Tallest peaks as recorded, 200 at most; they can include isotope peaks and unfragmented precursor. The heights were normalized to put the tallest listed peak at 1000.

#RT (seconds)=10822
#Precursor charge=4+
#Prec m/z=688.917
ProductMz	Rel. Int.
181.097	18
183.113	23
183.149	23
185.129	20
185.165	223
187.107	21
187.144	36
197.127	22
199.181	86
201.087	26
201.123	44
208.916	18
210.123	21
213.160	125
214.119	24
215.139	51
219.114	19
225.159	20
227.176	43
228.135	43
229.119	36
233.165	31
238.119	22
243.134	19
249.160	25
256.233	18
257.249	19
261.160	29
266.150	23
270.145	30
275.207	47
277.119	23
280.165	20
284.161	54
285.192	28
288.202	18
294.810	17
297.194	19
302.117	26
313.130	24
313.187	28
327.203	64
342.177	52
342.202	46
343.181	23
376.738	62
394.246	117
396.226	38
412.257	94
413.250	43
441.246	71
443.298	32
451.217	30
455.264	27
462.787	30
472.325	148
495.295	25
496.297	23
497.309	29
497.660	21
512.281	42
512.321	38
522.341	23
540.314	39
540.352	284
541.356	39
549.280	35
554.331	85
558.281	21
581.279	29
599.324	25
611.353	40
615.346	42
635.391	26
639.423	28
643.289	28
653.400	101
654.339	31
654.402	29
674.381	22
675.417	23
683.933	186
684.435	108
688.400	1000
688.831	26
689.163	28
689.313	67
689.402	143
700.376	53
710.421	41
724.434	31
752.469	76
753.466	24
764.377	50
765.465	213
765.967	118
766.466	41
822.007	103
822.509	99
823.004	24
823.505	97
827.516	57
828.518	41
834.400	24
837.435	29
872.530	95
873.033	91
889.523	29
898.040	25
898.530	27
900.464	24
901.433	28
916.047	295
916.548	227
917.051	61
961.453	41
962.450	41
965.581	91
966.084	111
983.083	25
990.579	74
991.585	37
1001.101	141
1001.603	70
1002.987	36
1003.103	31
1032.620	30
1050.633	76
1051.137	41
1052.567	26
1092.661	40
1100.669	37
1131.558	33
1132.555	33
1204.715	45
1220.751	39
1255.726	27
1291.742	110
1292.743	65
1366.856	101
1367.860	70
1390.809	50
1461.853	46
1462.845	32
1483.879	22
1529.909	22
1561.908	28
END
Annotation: a(2) at 185.17 | internal VS at 187.11 | internal TL-CO at 187.14 | internal PV at 197.13 | b(2) at 213.16 | internal VGG at 214.12 | internal TL at 215.14 | internal VGA at 228.14 | internal PPA at 266.15 | y(2) at 275.21 | internal PAK at 297.19 | internal VGGV at 313.19 | b(4) at 327.20 | internal PPAK at 394.25 | y(4) at 443.30 | y(5) at 540.35 | y(5) isotope at 541.36 | b(7) at 554.33 | b(8)-H2O at 635.39 | y(6) at 639.42 | b(8) at 653.40 | b(8) isotope at 654.40 | y(12)-NH3^2+ at 675.42 | y(12)^2+ at 683.93 | y(12)^2+ isotope at 684.44 | b(9) at 752.47 | b(9) isotope at 753.47 | y(13)^2+ at 765.47 | y(13)^2+ isotope at 765.97 | y(13)^2+ 2nd isotope at 766.47 | y(14)^2+ at 822.01 | y(14)^2+ isotope at 822.51 | y(14)^2+ 2nd isotope at 823.00 | y(15)^2+ at 872.53 | y(15)^2+ isotope at 873.03 | y(16)^2+ at 916.05 | y(16)^2+ isotope at 916.55 | y(16)^2+ 2nd isotope at 917.05 | y(17)^2+ at 965.58 | y(17)^2+ isotope at 966.08 | y(18)^2+ at 1001.10 | y(18)^2+ isotope at 1001.60 | y(19)^2+ at 1050.63 | y(19)^2+ isotope at 1051.14 | y(12) at 1366.86 | y(12) isotope at 1367.86 | y(13) at 1529.91
Ranking:
1. IVGGVGAVVAVSTLYPVVRYIVPPAKK (prob. 99%)
Modified residues: none; Bond coverage: 15 of 26; Protein: Cytochrome b6-f complex iron-sulfur subunit (petC, Q9F722); Taxon: Chlorobaculum tepidum

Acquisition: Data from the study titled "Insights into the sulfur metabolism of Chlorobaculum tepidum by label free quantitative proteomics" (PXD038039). This sample is of Chlorobaculum tepidum TLS origin. Experimental condition: material: whole cell lysate; time: 40 hours post incubation. Peptides were produced with trypsin as the protease. Fragmentation technique: HCD.